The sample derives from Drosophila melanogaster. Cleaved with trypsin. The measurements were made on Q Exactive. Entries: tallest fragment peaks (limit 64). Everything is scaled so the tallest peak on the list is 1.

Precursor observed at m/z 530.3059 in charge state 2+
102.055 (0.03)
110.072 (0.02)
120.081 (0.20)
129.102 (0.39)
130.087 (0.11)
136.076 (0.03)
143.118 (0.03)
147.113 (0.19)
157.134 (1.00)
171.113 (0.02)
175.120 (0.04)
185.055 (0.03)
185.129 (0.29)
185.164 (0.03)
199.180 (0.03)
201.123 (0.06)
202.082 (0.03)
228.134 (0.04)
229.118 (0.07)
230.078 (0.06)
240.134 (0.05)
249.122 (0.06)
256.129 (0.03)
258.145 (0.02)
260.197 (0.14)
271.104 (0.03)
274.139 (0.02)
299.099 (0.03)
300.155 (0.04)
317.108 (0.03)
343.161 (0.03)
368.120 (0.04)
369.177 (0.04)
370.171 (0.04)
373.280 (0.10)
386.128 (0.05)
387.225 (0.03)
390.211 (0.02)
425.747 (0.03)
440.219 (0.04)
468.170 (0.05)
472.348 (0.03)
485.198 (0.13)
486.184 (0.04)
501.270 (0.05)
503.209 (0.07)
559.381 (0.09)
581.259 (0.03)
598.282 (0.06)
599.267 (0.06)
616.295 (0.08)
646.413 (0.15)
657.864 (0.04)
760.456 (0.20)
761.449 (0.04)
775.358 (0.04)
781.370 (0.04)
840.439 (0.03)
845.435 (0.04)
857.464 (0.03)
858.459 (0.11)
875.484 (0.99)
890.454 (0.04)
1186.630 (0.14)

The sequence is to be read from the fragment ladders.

Taking the precursor at m/z 530.3059 with its charge of 2+, we get a neutral mass of 1058.597 Da.

We read the y series from the C-terminus, starting from water plus a proton (19.018):
y1 147.113: +128.095 = K
y2 260.197: +113.084 = L/I
y3 373.280: +113.083 = L/I
y4 472.348: +99.068 = V
y5 559.381: +87.033 = S
y6 646.413: +87.032 = S
y7 760.456: +114.043 = N
y8 875.484: +115.028 = D
Mass difference, last y ion to MH+: 184.12 = a gap, perhaps A + L/I

b ladder as read from the N-terminus, with a proton (1.007) as the base:
b2 185.129: +184.122 = a gap, perhaps A + L/I
b3 300.155: +115.026 = D

Partial sequence: (184.122 Da)DNSSVLLK. Leu and Ile weigh the same, so both are written L.

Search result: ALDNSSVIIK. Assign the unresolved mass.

184.122: AL, 184.121 by calculation
Peptide mass: 1058.597 Da (calculated).

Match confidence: very strong, 99%
Fragment ions: 147.11 y1, 260.20 y2, 373.28 y3, 472.35 y4, 559.38 y5, 646.41 y6, 760.46 y7, 875.48 y8, 185.13 b2, 300.16 b3, 129.10 y1-H2O, 130.09 y1-NH3, 857.46 y8-H2O, 858.46 y8-NH3, 157.13 a2, 201.12 internal-LD-CO, 202.08 internal-NS, 229.12 internal-LD, 230.08 internal-DN, 256.13 internal-SSV-H2O, 274.14 internal-SSV, 299.10 internal-DNS-H2O, 317.11 internal-DNS, 343.16 internal-LDN, 387.23 internal-SSVI